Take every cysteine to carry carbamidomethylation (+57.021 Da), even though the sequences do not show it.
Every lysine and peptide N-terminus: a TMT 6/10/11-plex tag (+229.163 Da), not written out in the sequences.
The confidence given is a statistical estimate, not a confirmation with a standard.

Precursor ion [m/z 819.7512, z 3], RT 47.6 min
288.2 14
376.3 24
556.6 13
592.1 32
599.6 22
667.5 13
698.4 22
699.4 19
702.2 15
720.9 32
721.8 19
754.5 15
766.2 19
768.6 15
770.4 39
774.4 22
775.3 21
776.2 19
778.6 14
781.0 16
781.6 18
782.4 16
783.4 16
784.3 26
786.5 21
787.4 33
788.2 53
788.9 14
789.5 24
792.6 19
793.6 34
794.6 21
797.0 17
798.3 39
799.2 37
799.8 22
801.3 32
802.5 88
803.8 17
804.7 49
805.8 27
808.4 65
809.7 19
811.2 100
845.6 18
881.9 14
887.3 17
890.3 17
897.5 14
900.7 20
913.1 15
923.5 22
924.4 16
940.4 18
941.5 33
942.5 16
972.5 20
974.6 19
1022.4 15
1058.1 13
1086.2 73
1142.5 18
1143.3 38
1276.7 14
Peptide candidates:
- VQETSAESVDATSHQLQELR (fairly confident, 90%)
Elemental formula: C99[13C]4H170N29[15N]O39 | Precursor error: -1.2 ppm | Explained intensity: 11% | Backbone bonds with an ion: 8 of 19 | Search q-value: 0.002 | Stretches of unproven order: V1-S5, S8-D10, A11-S13, L16-E18, L19-R20
Explained peaks: 288.2 [y(2)+ +LR], 786.5 [y(6)+], 923.5 [y(7)+ +H], 592.1 [y(10)++ +ATS], 774.4 [b(5)+], 845.6 [b(6)+ +A], 974.6 [b(7)+ +E], 900.7 [b(15)++], 1142.5 [b(9)-H2O+ or b(19)++]

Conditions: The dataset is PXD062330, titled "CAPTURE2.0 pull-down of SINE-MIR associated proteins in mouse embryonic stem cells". The sample originates from Mus musculus. Experimental condition: strain: embryonic stem cells; material: cells; extract: CAPTURE2.0 biotin pull-down (biotinylated dCas9 with MIR-targeting sgRNAs). The proteins underwent trypsin digestion. For these measurements the instrument was Orbitrap Eclipse and fragmentation was done by CID. MS2 resolution: low (0.5 m/z tolerance).